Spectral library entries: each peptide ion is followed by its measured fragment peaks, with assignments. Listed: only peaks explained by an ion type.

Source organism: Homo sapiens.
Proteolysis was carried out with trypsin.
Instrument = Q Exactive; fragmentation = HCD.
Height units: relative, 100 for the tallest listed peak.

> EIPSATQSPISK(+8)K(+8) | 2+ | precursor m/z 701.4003
101.071:2% (imm(Q)), 102.055:5% (a1), 137.116:19% (y1-H2O), 155.127:10% (y1), 157.097:14% (internal-PS-CO),
167.081:7% (internal-PS-H2O), 185.092:18% (internal-PS), 215.139:63% (a2), 224.149:10% (internal-SK(+8)), 225.123:4% (b2-H2O),
238.118:11% (internal-PSA-H2O), 243.133:8% (b2), 256.129:9% (internal-PSA), 291.236:5% (y2), 298.175:3% (internal-IPS),
357.175:5% (internal-PSAT), 378.268:11% (y3), 434.285:5% (internal-PISK(+8)), 485.237:4% (internal-PSATQ), 488.294:5% (y9(2+)),
522.803:3% (y10-H2O(2+)), 531.810:10% (y10(2+)), 571.330:17% (y11-H2O(2+)), 580.335:100% (y11(2+)), 588.403:17% (y5),
675.436:18% (y6), 786.464:4% (y7-NH3), 803.497:9% (y7), 904.542:20% (y8), 975.579:17% (y9),
1044.597:3% (y10-H2O), 1062.615:24% (y10), 1141.656:3% (y11-H2O), 1159.666:34% (y11)
Certainty: 0.99

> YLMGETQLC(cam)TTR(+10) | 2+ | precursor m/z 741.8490
101.071:4% (imm(Q)), 104.053:16% (imm(M)), 136.075:100% (imm(Y)), 185.128:13% (y1), 187.070:3% (internal-GE),
189.068:9% (internal-MG), 249.159:83% (a2), 277.153:32% (b2), 318.111:9% (internal-MGE), 387.220:4% (y3),
547.252:12% (y4), 660.347:18% (y5), 788.393:11% (y6), 889.448:28% (y7), 1018.487:5% (y8),
1075.502:54% (y9), 1206.539:41% (y10)
Certainty: 0.99

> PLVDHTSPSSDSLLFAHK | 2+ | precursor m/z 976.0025
110.072:100% (imm(H)), 120.081:16% (imm(F)), 129.102:26% (y1-H2O), 147.113:8% (y1), 183.149:33% (a2),
209.104:13% (internal-AH), 211.144:42% (b2), 239.115:14% (internal-HT), 253.092:10% (internal-DH), 266.161:30% (y2-H2O),
284.172:45% (y2), 332.196:25% (internal-LFA), 354.142:6% (internal-DHT), 355.209:21% (y3), 425.242:28% (b4),
502.279:21% (y4), 534.305:11% (a5), 562.299:24% (b5), 603.274:6% (b12-H2O(2+)), 645.335:18% (b6-H2O),
659.812:6% (b13-H2O(2+)), 663.343:13% (b6), 732.362:17% (b7-H2O), 750.379:21% (b7), 763.884:5% (y14(2+)),
821.407:6% (y15(2+)), 870.939:7% (y16(2+)), 966.991:21% (precursor-H2O(2+)), 1136.526:5% (b11), 1183.608:5% (y11-H2O),
1201.622:43% (y11), 1288.658:25% (y12), 1389.687:21% (y13), 1449.708:7% (b14), 1596.763:7% (b15),
1667.817:12% (b16)
Certainty: 0.99